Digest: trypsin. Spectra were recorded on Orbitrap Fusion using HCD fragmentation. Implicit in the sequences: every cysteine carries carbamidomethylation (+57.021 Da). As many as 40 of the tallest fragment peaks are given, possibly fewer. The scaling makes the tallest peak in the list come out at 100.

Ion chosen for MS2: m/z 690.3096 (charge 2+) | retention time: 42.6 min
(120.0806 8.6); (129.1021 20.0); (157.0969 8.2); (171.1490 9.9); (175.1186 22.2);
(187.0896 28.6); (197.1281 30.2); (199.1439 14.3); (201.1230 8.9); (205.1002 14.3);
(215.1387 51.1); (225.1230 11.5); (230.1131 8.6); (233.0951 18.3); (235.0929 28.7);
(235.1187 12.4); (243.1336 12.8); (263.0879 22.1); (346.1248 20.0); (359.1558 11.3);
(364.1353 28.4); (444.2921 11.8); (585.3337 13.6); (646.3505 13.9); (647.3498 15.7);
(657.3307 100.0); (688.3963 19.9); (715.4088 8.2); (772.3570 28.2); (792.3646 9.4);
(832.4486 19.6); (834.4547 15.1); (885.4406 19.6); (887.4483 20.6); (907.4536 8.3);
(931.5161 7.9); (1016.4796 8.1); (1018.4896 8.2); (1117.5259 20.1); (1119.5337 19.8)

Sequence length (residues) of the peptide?
Number of residues: 12.

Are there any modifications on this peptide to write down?
No modifications to list.

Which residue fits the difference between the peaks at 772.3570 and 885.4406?
It works out to 113.0836, which fits leucine or isoleucine (L/I) (residue mass 113.0841).

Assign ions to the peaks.
175.1186 y1, 657.3307 y6, 772.3570 y7, 885.4406 y8, 1016.4796 y9, 1117.5259 y10, 263.0879 b2, 364.1353 b3, 346.1248 b3-H2O, 235.0929 a2

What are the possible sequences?
MMTMLDPANAER [0.99]

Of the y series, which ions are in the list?
y1, y6, y7, y8, y9 and y10.

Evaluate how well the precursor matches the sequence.
Compared with the calculated m/z (690.3094), the error amounts to +0.2 ppm.